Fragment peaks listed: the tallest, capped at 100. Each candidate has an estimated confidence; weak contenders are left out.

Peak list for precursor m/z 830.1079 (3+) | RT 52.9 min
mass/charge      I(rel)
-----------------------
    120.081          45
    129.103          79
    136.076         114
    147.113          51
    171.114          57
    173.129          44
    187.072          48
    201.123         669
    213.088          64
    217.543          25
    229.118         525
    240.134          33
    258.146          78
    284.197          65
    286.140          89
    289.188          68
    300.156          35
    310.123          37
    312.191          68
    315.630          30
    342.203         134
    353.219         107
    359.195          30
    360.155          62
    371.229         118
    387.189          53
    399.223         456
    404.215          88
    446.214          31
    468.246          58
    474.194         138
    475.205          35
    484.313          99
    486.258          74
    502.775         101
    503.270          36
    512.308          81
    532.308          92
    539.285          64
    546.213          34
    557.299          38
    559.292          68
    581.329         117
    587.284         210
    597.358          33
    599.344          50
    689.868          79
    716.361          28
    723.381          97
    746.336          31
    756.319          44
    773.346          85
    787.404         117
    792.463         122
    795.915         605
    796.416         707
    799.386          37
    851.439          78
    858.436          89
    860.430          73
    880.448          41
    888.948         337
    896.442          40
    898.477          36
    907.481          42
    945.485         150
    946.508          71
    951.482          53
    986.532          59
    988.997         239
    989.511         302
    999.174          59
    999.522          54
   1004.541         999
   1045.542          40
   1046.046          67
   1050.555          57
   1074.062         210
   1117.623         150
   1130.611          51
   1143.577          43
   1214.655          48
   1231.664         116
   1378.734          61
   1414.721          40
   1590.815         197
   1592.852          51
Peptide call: DIIGLSLGEPDFNIPDFIKDAAK (secure)
Molecular formula: C114H178N26O36
Calculated monoisotopic mass: 2487.2897 Da
Precursor error: +4.9 ppm
From protein: Aminotransferase (Celly_0638, F0RB71)
Organism: Cellulophaga lytica
Precursor neutral mass: 2487.302 Da
Order not fixed by the main ion series: D1-I2, P10-D11, F17-I18
Ion assignments: 120.081 (immonium F) | 129.103 (y1-H2O) | 147.113 (y1) | 171.114 (int. IG) | 187.072 (int. GE) | 201.123 (a2) | 213.088 (int. PD) | 229.118 (b2) | 258.146 (y5-NH3^2+) | 284.197 (int. IIG) | 289.188 (y3) | 300.156 (int. LGE) | 342.203 (b3) | 360.155 (int. PDF) | 371.229 (a4) | 387.189 (y4-NH3) | 399.223 (b4) | 404.215 (y4) | 484.313 (a5) | 502.775 (y9^2+) | 512.308 (b5) | 532.308 (y5) | 581.329 (b6-H2O) | 587.284 (int. PDFNI) | 599.344 (b6) | 689.868 (y12^2+) | 716.361 (int. PDFIKD) | 787.404 (y14-NH3^2+) | 792.463 (y7) | 795.915 (y14^2+) | 796.416 (y14^2+ M+1) | 851.439 (y15-H2O^2+) | 860.430 (y15^2+) | 888.948 (y16^2+) | 898.477 (b9) | 907.481 (y8) | 945.485 (y17^2+) | 986.532 (y9-H2O) | 988.997 (y18^2+) | 1004.541 (y9) | 1045.542 (y19^2+) | 1046.046 (y19^2+ M+1) | 1074.062 (y20^2+) | 1117.623 (y10) | 1130.611 (y21^2+) | 1214.655 (y11-NH3) | 1231.664 (y11) | 1378.734 (y12) | 1590.815 (y14)

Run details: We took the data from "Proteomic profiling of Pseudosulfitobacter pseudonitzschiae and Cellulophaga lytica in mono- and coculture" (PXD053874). The study's record names Cellulophaga lytica and Pseudosulfitobacter pseudonitzschiae. Enzyme: trypsin. Setup: Orbitrap Exploris 480, HCD.